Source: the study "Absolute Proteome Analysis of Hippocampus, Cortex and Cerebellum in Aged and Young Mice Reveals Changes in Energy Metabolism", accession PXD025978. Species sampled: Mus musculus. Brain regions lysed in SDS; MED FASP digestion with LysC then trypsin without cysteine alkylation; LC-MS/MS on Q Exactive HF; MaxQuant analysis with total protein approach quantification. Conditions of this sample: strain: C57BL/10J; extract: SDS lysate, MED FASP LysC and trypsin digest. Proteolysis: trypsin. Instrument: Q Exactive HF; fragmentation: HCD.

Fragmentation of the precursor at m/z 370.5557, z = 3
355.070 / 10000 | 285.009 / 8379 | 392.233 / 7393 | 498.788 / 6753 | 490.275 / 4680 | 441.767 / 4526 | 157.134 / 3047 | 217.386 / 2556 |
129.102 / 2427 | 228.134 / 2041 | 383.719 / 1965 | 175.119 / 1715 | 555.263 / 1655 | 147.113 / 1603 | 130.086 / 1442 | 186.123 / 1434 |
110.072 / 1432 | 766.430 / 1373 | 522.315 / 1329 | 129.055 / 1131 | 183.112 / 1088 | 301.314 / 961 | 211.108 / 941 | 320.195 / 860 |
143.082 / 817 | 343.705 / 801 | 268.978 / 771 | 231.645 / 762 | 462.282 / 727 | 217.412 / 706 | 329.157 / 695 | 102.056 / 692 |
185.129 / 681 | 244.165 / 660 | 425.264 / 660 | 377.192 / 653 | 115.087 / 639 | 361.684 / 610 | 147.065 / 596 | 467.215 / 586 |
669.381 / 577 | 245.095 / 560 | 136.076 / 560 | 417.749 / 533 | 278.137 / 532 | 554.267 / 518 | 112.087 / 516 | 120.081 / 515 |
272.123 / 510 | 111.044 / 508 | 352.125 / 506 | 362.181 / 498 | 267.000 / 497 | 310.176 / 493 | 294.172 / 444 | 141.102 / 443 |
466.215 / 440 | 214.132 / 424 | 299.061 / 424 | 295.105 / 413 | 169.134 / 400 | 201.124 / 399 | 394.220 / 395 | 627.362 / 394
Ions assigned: 392.233 (y6^2+); 498.788 (y8^2+); 490.275 (y8-17^2+); 441.767 (y7^2+); 228.134 (b2); 383.719 (y6-17^2+); 175.119 (y1); 766.430 (y6-17); 211.108 (b2-17); 343.705 (y5^2+); 669.381 (y5-17); 112.087 (imm R-17); 310.176 (b3-17); 294.172 (y4^2+)
Rank 1: LNVPVRQQR, 0.99
Modifications: none
Formula: C47H84N18O13
Precursor error: -1.1 ppm
Share of listed intensity explained: 37%
Neutral mass: 1108.645 Da
Order not shown by the fragments: R6-Q8